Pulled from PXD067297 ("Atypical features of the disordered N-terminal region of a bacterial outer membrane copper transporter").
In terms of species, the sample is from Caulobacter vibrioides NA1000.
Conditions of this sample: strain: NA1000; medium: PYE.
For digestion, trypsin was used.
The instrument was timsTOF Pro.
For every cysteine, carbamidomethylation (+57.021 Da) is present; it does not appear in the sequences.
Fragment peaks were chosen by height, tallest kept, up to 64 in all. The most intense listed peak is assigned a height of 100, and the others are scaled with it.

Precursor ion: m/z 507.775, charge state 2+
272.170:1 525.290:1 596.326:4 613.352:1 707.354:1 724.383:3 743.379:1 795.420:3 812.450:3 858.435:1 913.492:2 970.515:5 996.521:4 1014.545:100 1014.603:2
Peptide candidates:
1. TTAQANRPR (90%)
Calculated monoisotopic mass: 1013.5366 Da
Share of listed intensity explained: 90%
Cleavages seen: 4 of 8
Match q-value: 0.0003
Protein match: Citrate lyase beta chain/citryl-CoA lyase subunit (CCNA_03774, A0A0H3CCF9)
Neutral mass: 1013.535 Da
Identified fragments: 272.170 y2, 613.352 y5, 812.450 y7, 913.492 y8, 743.379 b7, 525.290 y4-NH3, 596.326 y5-NH3, 724.383 y6-NH3, 795.420 y7-NH3, 1014.545 prec